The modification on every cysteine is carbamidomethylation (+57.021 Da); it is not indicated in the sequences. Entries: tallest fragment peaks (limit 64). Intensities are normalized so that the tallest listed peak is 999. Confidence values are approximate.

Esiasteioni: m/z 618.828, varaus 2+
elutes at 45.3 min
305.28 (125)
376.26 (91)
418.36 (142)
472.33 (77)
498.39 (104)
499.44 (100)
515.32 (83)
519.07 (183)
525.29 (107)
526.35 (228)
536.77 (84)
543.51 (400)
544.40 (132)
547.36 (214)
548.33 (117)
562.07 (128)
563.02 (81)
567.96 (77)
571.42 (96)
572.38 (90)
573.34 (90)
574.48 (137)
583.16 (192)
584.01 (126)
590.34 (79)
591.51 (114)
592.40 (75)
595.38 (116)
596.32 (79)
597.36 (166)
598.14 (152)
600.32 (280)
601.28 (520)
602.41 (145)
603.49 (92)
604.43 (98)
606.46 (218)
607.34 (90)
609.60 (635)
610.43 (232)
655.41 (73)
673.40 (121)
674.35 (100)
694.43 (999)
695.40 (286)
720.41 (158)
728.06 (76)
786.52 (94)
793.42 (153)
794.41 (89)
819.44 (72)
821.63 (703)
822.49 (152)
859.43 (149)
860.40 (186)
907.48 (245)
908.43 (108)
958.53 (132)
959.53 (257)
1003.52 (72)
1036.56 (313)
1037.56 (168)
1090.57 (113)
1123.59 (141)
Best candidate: LSENVFEIASK (99%)
Chemical formula: C55H89N13O19
Monoisotopic mass: 1235.6398 Da
Backbone bonds with an ion: 10 of 10
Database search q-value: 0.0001
Order not shown by the fragments: none
Peak identities:
305.28 (125) y3
376.26 (91) unassigned
418.36 (142) y4
472.33 (77) unassigned
498.39 (104) unassigned
499.44 (100) unassigned
515.32 (83) a5
519.07 (183) unassigned
525.29 (107) b5-H2O
526.35 (228) b5-NH3
536.77 (84) unassigned
543.51 (400) b5
544.40 (132) b5 M+1
547.36 (214) y5
548.33 (117) unassigned
562.07 (128) unassigned
563.02 (81) unassigned
567.96 (77) unassigned
571.42 (96) unassigned
572.38 (90) unassigned
573.34 (90) unassigned
574.48 (137) unassigned
583.16 (192) unassigned
584.01 (126) unassigned
590.34 (79) unassigned
591.51 (114) unassigned
592.40 (75) unassigned
595.38 (116) unassigned
596.32 (79) unassigned
597.36 (166) unassigned
598.14 (152) unassigned
600.32 (280) unassigned
601.28 (520) unassigned
602.41 (145) unassigned
603.49 (92) unassigned
604.43 (98) unassigned
606.46 (218) unassigned
607.34 (90) unassigned
609.60 (635) p-H2O 2+
610.43 (232) unassigned
655.41 (73) unassigned
673.40 (121) b6-NH3
674.35 (100) unassigned
694.43 (999) y6
695.40 (286) y6 M+1
720.41 (158) unassigned
728.06 (76) unassigned
786.52 (94) unassigned
793.42 (153) y7
794.41 (89) y7 M+1
819.44 (72) b7
821.63 (703) unassigned
822.49 (152) unassigned
859.43 (149) unassigned
860.40 (186) unassigned
907.48 (245) y8
908.43 (108) y8 M+1
958.53 (132) unassigned
959.53 (257) unassigned
1003.52 (72) b9
1036.56 (313) y9
1037.56 (168) y9 M+1
1090.57 (113) b10
1123.59 (141) y10

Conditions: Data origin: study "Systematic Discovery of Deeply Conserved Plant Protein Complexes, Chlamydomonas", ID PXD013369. The sample was obtained from Chlamydomonas reinhardtii. Experimental condition: run type: fraction series; material: whole cells; fraction: 50. Proteolysis was carried out with trypsin. Acquired with CID fragmentation. Fragment masses are of low resolution, good to about 0.5 m/z.